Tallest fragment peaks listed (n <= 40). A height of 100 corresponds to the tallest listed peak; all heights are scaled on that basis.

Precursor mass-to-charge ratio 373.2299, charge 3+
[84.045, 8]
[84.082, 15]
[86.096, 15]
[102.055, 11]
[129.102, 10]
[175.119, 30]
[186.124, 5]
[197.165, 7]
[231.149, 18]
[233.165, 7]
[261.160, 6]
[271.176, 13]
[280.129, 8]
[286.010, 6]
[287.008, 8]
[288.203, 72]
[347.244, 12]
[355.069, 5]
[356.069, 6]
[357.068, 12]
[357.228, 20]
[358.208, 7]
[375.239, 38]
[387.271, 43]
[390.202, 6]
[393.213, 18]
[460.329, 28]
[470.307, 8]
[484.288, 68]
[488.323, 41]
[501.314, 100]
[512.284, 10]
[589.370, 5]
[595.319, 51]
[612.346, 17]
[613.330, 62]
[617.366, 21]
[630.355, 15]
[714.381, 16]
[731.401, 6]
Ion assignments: imm(E-H2O) at 84.045 | imm(K-NH3) at 84.082 | imm(L/I) at 86.096 | imm(E) at 102.055 | y1 at 175.119 | internal FL-CO at 233.165 | internal FL at 261.160 | y2-NH3 at 271.176 | y2 at 288.203 | a3 at 347.244 | b3-H2O at 357.228 | b3 at 375.239 | y3 at 387.271 | internal FLE at 390.202 | a4 at 460.329 | b4-H2O at 470.307 | y4-NH3 at 484.288 | b4 at 488.323 | y4 at 501.314 | a5 at 589.370 | y5-H2O at 612.346 | y5-NH3 at 613.330 | b5 at 617.366 | y5 at 630.355 | b6-NH3 at 714.381
Peptide candidates:
* KVFLENVIR (0.99)
PTMs: none; Share of listed intensity explained: 79%; Cleavages seen: 6 of 8; Neutral mass: 1116.668 Da; Stretches of unproven order: K1-F3

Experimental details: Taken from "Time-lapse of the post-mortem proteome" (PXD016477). Material from Mus musculus was analysed. Recorded for this sample: strain: CBB6F1; material: mandible (dentary); genotype: wild type; treatment: post-mortem at 21 °C; time: 24 h post-mortem. For digestion, trypsin was used. The spectra were recorded on Q Exactive.